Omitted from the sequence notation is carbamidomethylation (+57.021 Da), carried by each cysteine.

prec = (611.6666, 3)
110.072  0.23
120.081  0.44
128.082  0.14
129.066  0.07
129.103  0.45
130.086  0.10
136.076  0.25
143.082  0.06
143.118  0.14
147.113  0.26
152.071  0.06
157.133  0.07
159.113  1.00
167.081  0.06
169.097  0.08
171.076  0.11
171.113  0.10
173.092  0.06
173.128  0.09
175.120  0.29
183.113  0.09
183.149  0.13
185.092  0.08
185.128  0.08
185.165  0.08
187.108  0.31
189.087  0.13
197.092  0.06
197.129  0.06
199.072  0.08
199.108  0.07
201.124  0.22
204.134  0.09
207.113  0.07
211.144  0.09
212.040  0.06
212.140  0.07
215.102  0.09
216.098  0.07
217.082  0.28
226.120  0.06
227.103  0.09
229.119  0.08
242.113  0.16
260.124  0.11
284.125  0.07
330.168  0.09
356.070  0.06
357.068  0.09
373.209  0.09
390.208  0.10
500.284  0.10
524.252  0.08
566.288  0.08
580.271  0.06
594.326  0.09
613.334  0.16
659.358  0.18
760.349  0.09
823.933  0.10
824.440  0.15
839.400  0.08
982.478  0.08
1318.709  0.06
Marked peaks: 159.113 [a2], 129.103 [y1-H2O], 187.108 [b2], 147.113 [y1], 110.072 [immonium H], 659.358 [y11++], 824.440 [y14++ 13C], 823.933 [y14++], 130.086 [y1-NH3], 330.168 [int. SEL], 204.134 [y2], 169.097 [b2-H2O], 199.108 [y4-NH3++], 284.125 [y3-NH3]
Top candidate: SVSELPIVHRDWLN[Ammonia-loss]GK
Confidence: 40%

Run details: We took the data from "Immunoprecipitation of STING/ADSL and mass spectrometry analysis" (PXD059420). This one is from Homo sapiens. Sample details: strain: BT-549; material: cells; genotype: Flag-STING expression; treatment: anti-Flag immunoprecipitation. The enzyme used for digestion was trypsin. Instrument = LTQ Orbitrap Elite; fragmentation = HCD.